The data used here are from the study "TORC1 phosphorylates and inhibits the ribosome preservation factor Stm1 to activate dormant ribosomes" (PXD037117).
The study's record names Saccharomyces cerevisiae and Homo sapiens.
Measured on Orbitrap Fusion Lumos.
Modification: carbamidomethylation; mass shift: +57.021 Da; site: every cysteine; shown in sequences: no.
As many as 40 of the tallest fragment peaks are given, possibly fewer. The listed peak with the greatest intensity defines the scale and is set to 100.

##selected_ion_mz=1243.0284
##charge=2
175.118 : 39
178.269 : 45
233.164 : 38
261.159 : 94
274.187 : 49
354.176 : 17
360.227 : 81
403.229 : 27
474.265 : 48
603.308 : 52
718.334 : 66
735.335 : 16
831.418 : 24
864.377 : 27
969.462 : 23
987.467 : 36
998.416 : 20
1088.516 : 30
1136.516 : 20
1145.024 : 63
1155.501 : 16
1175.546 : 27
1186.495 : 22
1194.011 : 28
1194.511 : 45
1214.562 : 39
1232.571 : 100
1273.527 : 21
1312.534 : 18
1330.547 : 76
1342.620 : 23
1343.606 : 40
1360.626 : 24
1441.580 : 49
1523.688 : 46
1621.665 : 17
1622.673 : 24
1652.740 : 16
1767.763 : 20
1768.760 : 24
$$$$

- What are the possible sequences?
  1. IFVMEDEYQGSTSS[Phospho]IDEAEVR - 90%
2. IFVMEDEYQGSTS[Phospho]SIDEAEVR - 5%
The doubt is over which residue is modified.

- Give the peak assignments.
  175.118 = y_1, 233.164 = a_2, 261.159 = b_2, 274.187 = y_2, 360.227 = b_3, 403.229 = y_3, 474.265 = y_4, 603.308 = y_5, 718.334 = y_6, 735.335 = b_6, 831.418 = y_7, 864.377 = b_7, 987.467 = y_9-H3PO4, 998.416 = y_8, 1088.516 = y_10-H3PO4, 1155.501 = b_9, 1175.546 = y_11-H3PO4, 1186.495 = y_10, 1194.511 = b_10-H2O, 1232.571 = y_12-H3PO4, 1273.527 = y_11, 1312.534 = y_12-H2O, 1330.547 = y_12, 1360.626 = y_13-H3PO4, 1441.580 = y_13-NH3, 1523.688 = y_14-H3PO4, 1621.665 = y_14, 1622.673 = y_14 isotope, 1652.740 = y_15-H3PO4